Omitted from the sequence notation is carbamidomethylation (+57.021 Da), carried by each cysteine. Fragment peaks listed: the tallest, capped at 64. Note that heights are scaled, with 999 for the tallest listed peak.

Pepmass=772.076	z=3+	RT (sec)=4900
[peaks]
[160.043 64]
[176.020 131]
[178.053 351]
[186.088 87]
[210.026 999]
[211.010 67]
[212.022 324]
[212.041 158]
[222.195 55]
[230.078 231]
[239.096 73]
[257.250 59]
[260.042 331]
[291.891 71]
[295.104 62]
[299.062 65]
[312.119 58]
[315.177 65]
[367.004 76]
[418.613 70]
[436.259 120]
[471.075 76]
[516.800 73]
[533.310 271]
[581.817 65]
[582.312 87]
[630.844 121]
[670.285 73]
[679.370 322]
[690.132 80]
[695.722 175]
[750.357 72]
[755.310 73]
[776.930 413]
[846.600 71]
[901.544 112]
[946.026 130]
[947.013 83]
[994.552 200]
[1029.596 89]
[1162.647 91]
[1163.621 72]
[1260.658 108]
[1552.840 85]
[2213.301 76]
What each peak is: 776.930 [y17++]; 230.078 [b2]; 994.552 [y22++]; 695.722 [y23+++]; 946.026 [y21++]; 901.544 [y9]; 1029.596 [y11]; 1552.840 [y17]
Best candidate: DNPPPAGLPPNSGAGAGGAQSLIKK (90%)
Mods: none | Molecular formula: C100H164N30O33 | Backbone bonds with an ion: 6 of 24 | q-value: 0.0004 | Neutral mass: 2313.206 Da

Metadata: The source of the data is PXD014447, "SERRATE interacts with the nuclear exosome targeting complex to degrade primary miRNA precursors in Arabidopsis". Biological source: Arabidopsis thaliana. Enzyme: trypsin. The mass spectrometer was Q Exactive.